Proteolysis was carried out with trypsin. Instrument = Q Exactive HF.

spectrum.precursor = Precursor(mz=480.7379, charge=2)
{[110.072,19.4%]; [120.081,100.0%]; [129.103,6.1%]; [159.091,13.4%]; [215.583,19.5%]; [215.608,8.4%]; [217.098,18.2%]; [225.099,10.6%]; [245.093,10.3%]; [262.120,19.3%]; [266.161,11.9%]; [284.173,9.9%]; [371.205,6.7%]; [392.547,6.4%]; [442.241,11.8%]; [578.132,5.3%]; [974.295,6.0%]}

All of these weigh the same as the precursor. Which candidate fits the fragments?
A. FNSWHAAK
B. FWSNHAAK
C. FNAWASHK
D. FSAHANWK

Pick C, FNAWASHK. In terms of matched b and y ions, the counts are 1 for A, 0 for B, 4 for C and 0 for D.

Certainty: 99%
Ion assignments: 284.173 (y2); 371.205 (y3); 442.241 (y4); 262.120 (b2); 129.103 (y1-H2O); 266.161 (y2-H2O); 245.093 (b2-NH3); 225.099 (internal SH); 110.072 (imm H); 120.081 (imm F); 159.091 (imm W)